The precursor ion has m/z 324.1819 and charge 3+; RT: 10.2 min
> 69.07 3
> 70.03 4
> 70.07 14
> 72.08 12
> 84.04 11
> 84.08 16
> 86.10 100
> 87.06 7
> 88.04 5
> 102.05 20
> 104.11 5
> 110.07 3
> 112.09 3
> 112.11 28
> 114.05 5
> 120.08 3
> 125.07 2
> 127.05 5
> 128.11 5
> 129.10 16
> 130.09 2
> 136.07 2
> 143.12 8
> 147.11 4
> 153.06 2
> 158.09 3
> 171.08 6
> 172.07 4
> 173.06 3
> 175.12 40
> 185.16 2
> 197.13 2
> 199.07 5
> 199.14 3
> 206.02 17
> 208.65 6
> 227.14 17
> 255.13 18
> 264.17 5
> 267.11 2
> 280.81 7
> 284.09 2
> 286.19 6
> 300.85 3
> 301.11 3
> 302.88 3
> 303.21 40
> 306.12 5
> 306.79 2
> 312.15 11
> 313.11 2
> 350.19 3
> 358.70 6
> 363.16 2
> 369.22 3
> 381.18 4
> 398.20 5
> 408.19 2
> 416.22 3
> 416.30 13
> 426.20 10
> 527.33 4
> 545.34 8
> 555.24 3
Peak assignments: 175.12 (y1) | 303.21 (y2) | 416.30 (y3) | 208.65 (y3 2+) | 545.34 (y4) | 358.70 (y6 2+) | 416.22 (y7 2+) | 255.13 (b2) | 312.15 (b3) | 426.20 (b4) | 555.24 (b5) | 158.09 (y1-NH3) | 286.19 (y2-NH3) | 527.33 (y4-H2O) | 264.17 (y4-H2O 2+) | 350.19 (y6-NH3 2+) | 408.19 (b4-H2O) | 112.11 (a1) | 227.14 (a2) | 398.20 (a4) | 172.07 (internal GN) | 173.06 (internal DG) | 301.11 (internal GNE) | 84.04 (immonium E-H2O) | 84.08 (immonium K-NH3) | 86.10 (immonium L/I) | 87.06 (immonium N) | 88.04 (immonium D) | 102.05 (immonium E) | 112.09 (immonium R-NH3)
Rank 1: (+26)-LDGNEIKR (confidence 90%)
Modifications: an acetaldehyde adduct on the N-terminus | Error: -0.5 ppm | Protein match: Fibromodulin (Fmod, P50608) | Taxon: Mus musculus | Order not shown by the fragments: none

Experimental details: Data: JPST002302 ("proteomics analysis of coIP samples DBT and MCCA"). Sample origin: Mus musculus. Sample details: genotype: wild type; treatment: IgG control pull-down. The proteins were cleaved with trypsin. Mass spectrometer: Q Exactive. Fragmentation method: HCD.